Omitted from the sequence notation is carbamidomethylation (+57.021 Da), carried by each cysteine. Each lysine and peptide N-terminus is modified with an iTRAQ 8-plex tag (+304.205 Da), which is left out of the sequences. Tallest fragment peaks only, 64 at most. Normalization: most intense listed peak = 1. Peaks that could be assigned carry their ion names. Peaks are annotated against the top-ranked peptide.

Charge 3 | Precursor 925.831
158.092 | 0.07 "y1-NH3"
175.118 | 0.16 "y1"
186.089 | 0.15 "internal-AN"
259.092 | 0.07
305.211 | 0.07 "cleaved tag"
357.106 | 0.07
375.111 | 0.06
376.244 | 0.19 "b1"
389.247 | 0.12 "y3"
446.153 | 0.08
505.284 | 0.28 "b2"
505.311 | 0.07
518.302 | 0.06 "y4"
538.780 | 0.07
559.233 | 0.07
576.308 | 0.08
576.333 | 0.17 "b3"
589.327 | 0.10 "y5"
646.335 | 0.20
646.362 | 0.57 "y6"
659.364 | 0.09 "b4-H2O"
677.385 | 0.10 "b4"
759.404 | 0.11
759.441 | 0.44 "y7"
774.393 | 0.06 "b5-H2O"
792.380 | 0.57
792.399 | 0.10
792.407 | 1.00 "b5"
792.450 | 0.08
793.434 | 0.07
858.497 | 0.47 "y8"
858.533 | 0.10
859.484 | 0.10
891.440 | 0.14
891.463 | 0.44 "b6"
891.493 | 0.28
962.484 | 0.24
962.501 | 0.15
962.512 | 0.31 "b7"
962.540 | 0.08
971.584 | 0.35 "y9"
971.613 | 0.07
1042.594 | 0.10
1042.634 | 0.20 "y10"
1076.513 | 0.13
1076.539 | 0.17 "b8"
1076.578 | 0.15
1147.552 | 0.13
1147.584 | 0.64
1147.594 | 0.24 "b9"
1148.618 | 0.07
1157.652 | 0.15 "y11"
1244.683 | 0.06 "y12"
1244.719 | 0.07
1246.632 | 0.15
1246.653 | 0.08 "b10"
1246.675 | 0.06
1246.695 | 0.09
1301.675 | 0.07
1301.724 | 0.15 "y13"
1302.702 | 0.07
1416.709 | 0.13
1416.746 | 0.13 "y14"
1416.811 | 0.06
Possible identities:
1) AEATDVANAVLDGSDAIVLGAETLR (confidence 0.99)
Explained intensity: 57% | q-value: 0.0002 | Neutral mass: 2774.471 Da | Order taken from the database: T23-L24

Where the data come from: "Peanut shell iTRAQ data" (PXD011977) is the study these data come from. The sample analysed here came from Arachis hypogaea. Experimental condition: run type: fraction series; material: shell; extract: high-pH reversed-phase peptide fraction; itraq channels: mixed treatment conditions. Digestion was done with trypsin. Acquired on TripleTOF 5600.